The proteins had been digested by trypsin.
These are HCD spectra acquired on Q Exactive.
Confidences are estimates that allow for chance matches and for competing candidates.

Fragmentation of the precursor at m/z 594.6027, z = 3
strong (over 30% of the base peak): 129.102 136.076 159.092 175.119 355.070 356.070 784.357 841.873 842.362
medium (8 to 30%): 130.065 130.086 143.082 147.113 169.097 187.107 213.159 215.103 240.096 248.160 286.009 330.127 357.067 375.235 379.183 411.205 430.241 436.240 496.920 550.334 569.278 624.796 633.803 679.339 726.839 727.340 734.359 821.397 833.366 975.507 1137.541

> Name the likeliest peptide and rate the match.
VDDWESKQDGWSTTK, probability 99%

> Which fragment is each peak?
y(1)-H2O (129.102), y(1)-NH3 (130.086), y(1) (147.113), imm. W (159.092), a(2) (187.107), b(2) (215.103), y(2) (248.160), b(3) (330.127), y(4) (436.240), y(10)²⁺ (569.278), y(11)-H2O²⁺ (624.796), y(11)²⁺ (633.803), y(6) (679.339), y(12)²⁺ (726.839), y(12)²⁺ 13C (727.340), y(13)²⁺ (784.357), y(14)-NH3²⁺ (833.366), y(14)²⁺ (841.873), b(7)-H2O (842.362), y(10) (1137.541)